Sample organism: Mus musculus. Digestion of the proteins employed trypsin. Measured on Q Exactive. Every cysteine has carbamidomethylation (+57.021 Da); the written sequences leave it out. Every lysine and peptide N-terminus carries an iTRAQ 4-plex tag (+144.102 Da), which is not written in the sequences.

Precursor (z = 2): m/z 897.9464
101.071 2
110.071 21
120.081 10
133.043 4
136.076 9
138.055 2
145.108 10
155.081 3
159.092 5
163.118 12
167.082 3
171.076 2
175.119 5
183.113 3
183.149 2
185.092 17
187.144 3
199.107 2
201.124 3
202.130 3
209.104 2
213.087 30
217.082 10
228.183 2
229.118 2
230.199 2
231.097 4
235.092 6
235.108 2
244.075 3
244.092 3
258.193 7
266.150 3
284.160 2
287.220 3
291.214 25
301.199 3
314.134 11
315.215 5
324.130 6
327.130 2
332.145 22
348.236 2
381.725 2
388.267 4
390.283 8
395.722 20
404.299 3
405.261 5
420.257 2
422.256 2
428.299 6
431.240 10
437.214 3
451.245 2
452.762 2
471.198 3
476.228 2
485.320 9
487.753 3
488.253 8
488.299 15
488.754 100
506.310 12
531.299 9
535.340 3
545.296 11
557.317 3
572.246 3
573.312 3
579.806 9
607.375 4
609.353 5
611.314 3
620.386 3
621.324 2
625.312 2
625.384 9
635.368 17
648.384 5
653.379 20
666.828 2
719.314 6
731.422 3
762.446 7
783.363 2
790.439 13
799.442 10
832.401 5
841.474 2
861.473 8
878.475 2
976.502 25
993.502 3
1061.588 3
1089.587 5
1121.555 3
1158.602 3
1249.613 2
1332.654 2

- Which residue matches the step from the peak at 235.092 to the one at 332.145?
  The separation is 97.053, consistent with proline (P) at residue mass 97.053.

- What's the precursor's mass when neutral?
  That works out to 1793.878 Da: (m/z − 1.00728) × 2.

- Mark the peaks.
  {"110.071": "H immonium", "120.081": "F immonium", "133.043": "C(cam) immonium", "145.108": "cleaved tag", "185.092": "int PD-CO", "201.124": "int DI-CO", "209.104": "int HA", "213.087": "int PD", "217.082": "y2-H2O", "229.118": "int DI", "230.199": "a1", "235.092": "y2", "258.193": "b1", "314.134": "y3-H2O", "324.130": "int HAD", "332.145": "y3", "405.261": "b2", "437.214": "int HADI", "471.198": "int FHAD", "488.253": "int ICTL", "488.299": "b3-H2O", "488.754": "b7^2", "506.310": "b3", "545.296": "b8^2", "625.312": "b9^2", "625.384": "a4", "635.368": "b4-H2O", "653.379": "b4", "666.828": "b10-H2O^2", "762.446": "a5", "790.439": "b5", "861.473": "b6", "976.502": "b7", "1061.588": "a8", "1089.587": "b8", "1249.613": "b9", "1332.654": "b10-H2O"}

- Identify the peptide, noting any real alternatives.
  * LFTFHADICTLPDT (prob. 0.99)

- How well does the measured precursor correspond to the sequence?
  Calculated m/z 897.9463 implies an error of +0.1 ppm.